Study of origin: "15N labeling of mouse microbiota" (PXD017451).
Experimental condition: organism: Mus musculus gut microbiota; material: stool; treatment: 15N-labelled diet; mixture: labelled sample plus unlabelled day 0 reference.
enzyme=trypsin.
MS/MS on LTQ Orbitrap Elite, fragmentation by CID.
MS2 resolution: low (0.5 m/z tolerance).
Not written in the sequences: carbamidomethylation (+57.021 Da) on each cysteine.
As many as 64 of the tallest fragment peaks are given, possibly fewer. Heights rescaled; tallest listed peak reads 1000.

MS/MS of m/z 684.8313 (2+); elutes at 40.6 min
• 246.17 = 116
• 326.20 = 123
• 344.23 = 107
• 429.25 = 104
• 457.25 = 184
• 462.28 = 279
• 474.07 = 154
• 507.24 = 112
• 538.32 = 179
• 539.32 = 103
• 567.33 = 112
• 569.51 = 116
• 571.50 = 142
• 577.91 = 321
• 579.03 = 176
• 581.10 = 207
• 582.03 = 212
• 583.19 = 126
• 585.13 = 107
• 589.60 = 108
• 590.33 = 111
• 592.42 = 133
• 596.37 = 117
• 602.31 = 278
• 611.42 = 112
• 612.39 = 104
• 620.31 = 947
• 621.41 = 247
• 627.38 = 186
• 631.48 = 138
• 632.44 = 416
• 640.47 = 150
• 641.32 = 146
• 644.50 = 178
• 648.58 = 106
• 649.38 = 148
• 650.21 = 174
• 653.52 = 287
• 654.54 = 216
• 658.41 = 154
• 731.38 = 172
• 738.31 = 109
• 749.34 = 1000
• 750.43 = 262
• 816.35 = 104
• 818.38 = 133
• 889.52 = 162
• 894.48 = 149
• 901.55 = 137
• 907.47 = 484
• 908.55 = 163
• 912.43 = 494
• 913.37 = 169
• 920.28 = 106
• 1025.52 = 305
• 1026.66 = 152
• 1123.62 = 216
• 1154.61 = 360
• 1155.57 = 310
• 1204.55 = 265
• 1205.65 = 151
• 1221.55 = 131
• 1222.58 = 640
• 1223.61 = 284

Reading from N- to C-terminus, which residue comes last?
The residue is glutamine (Q).

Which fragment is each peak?
246.17  y2
326.20  b3-H2O
344.23  b3
429.25  a4
457.25  b4
462.28  y4
592.42  a5
602.31  b5-H2O or y6-H2O
620.31  y6 or b5
731.38  b6-H2O or y7-H2O
749.34  y7
750.43  y7 isotope
889.52  b8-H2O
907.47  b8
908.55  b8 isotope
912.43  y8
913.37  y8 isotope
1025.52  y9
1026.66  y9 isotope
1123.62  b10
1154.61  y10
1155.57  y10 isotope
1204.55  b11-H2O
1205.65  b11-H2O isotope
1222.58  b11
1223.61  b11 isotope

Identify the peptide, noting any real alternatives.
ITEIYEGTSEVQ (firm)

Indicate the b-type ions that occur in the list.
b3, b4, b8, b10 and b11.

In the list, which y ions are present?
y2, y4, y7, y8, y9 and y10.

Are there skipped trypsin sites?
The peptide contains none.